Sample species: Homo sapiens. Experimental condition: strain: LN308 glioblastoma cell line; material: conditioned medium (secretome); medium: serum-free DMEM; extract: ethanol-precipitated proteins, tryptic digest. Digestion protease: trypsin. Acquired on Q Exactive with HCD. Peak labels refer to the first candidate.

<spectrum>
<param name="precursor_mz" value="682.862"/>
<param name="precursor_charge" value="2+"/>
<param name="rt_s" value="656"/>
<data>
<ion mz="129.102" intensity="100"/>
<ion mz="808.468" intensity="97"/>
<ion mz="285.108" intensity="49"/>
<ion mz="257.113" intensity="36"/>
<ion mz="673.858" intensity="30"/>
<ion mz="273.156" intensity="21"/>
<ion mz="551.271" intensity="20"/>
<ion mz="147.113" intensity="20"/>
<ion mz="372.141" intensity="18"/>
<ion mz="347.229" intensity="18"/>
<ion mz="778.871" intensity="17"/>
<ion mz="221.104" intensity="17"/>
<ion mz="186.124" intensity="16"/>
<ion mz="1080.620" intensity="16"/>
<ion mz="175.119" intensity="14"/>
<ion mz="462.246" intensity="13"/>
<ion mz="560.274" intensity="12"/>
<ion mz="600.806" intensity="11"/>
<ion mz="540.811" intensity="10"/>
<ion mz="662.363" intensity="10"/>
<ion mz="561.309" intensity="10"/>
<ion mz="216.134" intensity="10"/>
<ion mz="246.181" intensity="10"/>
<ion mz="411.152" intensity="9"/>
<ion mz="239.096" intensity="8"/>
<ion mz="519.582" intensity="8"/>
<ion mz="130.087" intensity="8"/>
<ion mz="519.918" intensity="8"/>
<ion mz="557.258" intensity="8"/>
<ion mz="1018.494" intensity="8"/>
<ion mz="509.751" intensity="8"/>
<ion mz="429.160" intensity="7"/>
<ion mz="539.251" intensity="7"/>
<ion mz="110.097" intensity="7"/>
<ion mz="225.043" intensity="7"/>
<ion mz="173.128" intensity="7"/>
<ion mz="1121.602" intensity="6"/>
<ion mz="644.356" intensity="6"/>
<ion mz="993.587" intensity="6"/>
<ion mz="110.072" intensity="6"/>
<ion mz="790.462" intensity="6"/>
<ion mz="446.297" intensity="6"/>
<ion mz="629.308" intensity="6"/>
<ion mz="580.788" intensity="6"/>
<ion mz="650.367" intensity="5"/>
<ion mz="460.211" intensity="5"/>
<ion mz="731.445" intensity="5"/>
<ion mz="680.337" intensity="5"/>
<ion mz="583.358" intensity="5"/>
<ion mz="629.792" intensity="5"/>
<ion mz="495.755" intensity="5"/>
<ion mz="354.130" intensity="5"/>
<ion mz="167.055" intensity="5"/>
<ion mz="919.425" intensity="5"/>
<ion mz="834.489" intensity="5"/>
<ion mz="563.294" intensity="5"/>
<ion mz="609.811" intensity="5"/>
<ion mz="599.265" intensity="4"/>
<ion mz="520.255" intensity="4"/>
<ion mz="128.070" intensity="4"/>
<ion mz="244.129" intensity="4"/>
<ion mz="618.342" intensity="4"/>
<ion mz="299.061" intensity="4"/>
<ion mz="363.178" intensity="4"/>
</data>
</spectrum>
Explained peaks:
110.072 imm(H)
128.070 a1
129.102 y1-18
130.087 y1-17
147.113 y1
186.124 internal GK
246.181 y2
257.113 a2
273.156 internal SGK
285.108 b2
347.229 y3
354.130 b3-18
363.178 internal PGAH
372.141 b3
411.152 b4-18
429.160 b4
446.297 y4
462.246 internal PGAHV
509.751 b10(2+)
539.251 b5-18
540.811 y11(2+)
551.271 b11-18(2+)
557.258 b5
560.274 b11(2+)
563.294 internal PGAHVT
583.358 y5
600.806 b12-18(2+)
609.811 b12(2+)
673.858 precursor-18(2+)
790.462 y8-18
808.468 y8
919.425 b9
993.587 y10
1018.494 b10
1080.620 y11
Proposed peptides:
1. (+26.02)-EESGKPGAHVTVK (confidence 0.75)
2. something unlisted (confidence 0.25)
Neutral mass: 1363.709 Da